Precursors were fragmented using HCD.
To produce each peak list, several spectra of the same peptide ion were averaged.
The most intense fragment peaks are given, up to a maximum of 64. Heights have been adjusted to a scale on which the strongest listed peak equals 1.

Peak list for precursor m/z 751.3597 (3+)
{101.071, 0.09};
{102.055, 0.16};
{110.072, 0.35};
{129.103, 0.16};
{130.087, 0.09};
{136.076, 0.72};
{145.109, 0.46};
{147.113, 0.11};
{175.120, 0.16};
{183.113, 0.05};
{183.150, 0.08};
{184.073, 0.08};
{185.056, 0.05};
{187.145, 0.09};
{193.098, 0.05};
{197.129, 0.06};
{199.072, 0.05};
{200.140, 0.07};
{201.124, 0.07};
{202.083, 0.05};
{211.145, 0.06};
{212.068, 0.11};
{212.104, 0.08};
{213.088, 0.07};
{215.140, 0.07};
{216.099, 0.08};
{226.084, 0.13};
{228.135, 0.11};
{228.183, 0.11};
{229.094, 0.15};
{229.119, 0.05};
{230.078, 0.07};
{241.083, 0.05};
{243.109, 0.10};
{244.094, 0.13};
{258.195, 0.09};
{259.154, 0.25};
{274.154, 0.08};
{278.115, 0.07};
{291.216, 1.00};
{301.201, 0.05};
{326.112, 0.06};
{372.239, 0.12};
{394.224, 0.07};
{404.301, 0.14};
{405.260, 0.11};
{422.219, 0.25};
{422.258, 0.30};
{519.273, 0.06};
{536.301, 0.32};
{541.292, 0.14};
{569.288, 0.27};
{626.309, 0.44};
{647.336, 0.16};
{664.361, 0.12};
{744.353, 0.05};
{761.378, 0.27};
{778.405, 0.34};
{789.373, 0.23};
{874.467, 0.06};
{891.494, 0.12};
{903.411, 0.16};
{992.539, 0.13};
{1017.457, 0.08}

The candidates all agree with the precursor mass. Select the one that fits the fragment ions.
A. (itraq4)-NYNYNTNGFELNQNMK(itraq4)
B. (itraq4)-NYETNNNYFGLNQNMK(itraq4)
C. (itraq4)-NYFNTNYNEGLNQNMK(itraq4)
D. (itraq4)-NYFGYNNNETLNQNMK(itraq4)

Choose D, (itraq4)-NYFGYNNNETLNQNMK(itraq4). Series b and y, matched ions: 8 for A, 8 for B, 9 for C and 14 for D.

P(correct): 99%
Marked peaks:
y(1): 291.22
y(2): 422.26
y(3): 536.30
y(4): 664.36
y(5): 778.41
y(6): 891.49
y(7): 992.54
b(1): 259.15
b(2): 422.22
b(3): 569.29
b(4): 626.31
b(5): 789.37
b(6): 903.41
b(7): 1017.46
y(3)-NH3: 519.27
y(4)-NH3: 647.34
y(5)-NH3: 761.38
y(6)-NH3: 874.47
a(2): 394.22
a(3): 541.29
internal TL-CO: 187.15
internal TL-H2O: 197.13
internal LN-CO: 200.14
internal TL: 215.14
internal NE-CO: 216.10
internal NE-H2O: 226.08
internal LN: 228.14
internal NN: 229.09
internal NQ: 243.11
internal NE: 244.09
internal YN: 278.12
immonium Q: 101.07
immonium E: 102.06
immonium Y: 136.08
intact tag: 145.11